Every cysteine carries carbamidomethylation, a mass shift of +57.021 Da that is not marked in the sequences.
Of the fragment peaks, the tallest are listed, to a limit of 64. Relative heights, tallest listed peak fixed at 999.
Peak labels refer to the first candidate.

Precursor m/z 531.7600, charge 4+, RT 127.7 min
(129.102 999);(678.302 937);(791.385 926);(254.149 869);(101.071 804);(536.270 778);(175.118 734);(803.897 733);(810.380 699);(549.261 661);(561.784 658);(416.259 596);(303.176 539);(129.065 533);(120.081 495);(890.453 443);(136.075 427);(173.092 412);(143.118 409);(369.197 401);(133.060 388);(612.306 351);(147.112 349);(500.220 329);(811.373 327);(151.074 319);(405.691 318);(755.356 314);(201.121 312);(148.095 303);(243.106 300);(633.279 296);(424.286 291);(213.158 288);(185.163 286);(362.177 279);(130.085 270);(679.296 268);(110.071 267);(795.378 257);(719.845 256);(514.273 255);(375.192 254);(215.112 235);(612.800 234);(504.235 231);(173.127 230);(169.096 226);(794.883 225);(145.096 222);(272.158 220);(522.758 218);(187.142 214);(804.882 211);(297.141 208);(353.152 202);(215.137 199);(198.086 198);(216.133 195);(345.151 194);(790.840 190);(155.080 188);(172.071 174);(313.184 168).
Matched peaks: y1 175.118 | y3 369.197 | y8 810.380 | y8(2+) 405.691 | y11(2+) 561.784 | y12(2+) 612.306 | y14(2+) 719.845 | y16(2+) 803.897 | y16(3+) 536.270 | b2 129.065 | b4 243.106 | y16-H2O(2+) 794.883 | y16-NH3(2+) 795.378 | b6-H2O 353.152 | b7-H2O 500.220 | b10-H2O 755.356 | a2 101.071 | a4 215.112 | GGG internal 172.071 | PSK internal 313.184 | Imm-H 110.071 | Imm-F 120.081
Proposed peptide: GAGGGAFPASQTPSKPASADGHR (0.90)
Error: -1.7 ppm | Intensity explained: 38% | Bond coverage: 9 of 22 | Protein: Proto-oncogene tyrosine-protein kinase Src (SRC, P12931) | Protein positions: 26-48 | Residues the ladder does not order: G1-A2, G5-F7, P8-A9, S10-Q11, P13-K15, P16-D20, G21-H22

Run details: Taxonomy: Homo sapiens. Kinase enrichment with multidrug inhibitor beads (MIB), tryptic digestion, LC-MS/MS on a 2 m monolithic silica-C18 column with a Q Exactive, data-dependent acquisition. The sample: extract: multidrug inhibitor bead kinase enrichment; method: 2 m monolithic silica-C18 column, Q Exactive. Fragmentation method: HCD.